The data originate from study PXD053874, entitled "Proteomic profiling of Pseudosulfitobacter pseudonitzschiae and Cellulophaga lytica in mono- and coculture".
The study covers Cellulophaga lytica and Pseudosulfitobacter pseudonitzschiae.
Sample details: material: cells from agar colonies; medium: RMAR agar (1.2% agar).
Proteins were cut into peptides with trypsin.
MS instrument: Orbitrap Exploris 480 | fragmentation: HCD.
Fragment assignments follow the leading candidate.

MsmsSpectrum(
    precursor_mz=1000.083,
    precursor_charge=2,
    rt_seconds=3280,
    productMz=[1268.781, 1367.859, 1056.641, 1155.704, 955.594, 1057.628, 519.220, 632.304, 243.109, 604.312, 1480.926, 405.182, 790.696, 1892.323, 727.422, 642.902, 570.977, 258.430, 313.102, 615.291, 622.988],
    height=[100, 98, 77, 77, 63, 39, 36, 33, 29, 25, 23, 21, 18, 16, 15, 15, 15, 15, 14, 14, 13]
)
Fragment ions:
955.594 → y9
1056.641 → y10 +T
1155.704 → y11 +V
1268.781 → y12 +I
1367.859 → y13 +V
1480.926 → y14 +I
405.182 → b3 +FEQ
519.220 → b4 +N
632.304 → b5 +I
604.312 → a5
243.109 → QN internal
Rank 1: FEQNIVIVTPATLLATLR - good
Molecular formula: C92H155N23O26
Measured neutral mass: 1998.151 Da
Peptide ends: one end was not made by the enzyme